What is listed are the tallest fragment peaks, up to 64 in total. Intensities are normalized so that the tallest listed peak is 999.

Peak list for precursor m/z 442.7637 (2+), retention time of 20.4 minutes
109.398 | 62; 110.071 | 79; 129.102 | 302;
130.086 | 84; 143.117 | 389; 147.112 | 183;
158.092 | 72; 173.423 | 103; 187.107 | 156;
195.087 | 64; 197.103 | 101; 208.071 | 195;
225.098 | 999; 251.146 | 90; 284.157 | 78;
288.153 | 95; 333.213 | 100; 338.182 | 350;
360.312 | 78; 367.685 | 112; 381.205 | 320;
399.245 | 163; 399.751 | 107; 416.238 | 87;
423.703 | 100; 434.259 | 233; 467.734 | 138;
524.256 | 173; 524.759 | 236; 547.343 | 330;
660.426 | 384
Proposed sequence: SHILTK(cm)K - leaning, 75%
Observed mass: 883.513 Da
Fragment assignments:
* 110.071 = imm. H
* 129.102 = y1-H2O
* 130.086 = y1-NH3
* 147.112 = y1
* 197.103 = a2
* 225.098 = b2
* 288.153 = int(TK(cm))
* 333.213 = y2
* 338.182 = b3
* 399.245 = y6^2
* 434.259 = y3
* 547.343 = y4
* 660.426 = y5

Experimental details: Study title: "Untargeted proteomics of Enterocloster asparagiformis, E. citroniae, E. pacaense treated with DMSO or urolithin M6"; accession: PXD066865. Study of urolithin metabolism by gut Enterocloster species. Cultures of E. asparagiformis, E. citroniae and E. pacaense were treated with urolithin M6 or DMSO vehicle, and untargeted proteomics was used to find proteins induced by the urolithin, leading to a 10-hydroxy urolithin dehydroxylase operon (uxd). The sample: material: cell lysate; treatment: vehicle (DMSO); time: 4 h. The protease used was trypsin. The instrument was Orbitrap Fusion.